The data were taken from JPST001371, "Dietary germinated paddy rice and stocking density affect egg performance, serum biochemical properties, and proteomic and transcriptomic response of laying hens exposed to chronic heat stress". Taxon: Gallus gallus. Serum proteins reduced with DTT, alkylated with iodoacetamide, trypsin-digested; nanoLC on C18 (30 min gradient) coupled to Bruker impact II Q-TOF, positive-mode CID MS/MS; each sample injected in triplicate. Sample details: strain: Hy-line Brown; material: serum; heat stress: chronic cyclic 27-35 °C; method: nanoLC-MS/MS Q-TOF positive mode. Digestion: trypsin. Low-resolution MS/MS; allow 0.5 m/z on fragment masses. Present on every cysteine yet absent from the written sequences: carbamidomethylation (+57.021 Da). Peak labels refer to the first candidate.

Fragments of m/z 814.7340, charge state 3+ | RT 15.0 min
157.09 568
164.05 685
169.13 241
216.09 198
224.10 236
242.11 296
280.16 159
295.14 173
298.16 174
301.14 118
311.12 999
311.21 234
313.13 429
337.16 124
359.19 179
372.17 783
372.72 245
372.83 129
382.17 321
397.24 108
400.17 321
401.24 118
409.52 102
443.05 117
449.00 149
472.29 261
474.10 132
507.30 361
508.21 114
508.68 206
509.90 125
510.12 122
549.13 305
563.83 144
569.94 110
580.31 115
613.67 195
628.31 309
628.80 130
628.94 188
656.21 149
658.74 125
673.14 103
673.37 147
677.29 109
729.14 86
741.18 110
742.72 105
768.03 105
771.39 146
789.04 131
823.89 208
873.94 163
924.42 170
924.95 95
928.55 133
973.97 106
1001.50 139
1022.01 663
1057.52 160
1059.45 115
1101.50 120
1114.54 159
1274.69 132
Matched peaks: 311.12 = b4-H2O, 372.17 = a5, 1022.01 = y18²⁺, 157.09 = a2 or y1-H2O, 382.17 = b5-H2O, 400.17 = b5, 628.31 = b13-H2O²⁺, 242.11 = b3, 472.29 = y4, 224.10 = b3-H2O, 823.89 = y14²⁺, 359.19 = y3, 924.42 = y16²⁺, 873.94 = y15²⁺, 1057.52 = y19²⁺, 771.39 = y7, 928.55 = b18²⁺, 1101.50 = y20²⁺, 301.14 = a4, 401.24 = b5 isotope, 580.31 = b12²⁺, 973.97 = y17²⁺
ID: SPGSAPVTVIYSNNQRPSN[Deamidated]IPSR
Conf.: moderate, 70%
Competing matches: SPGSAPVTVIYSN[Deamidated]NQRPSNIPSR, very weak, 10%; SPGSAPVTVIYSNN[Deamidated]QRPSNIPSR, very weak, 10%
The site of the modification is ambiguous.
Neutral mass: 2441.180 Da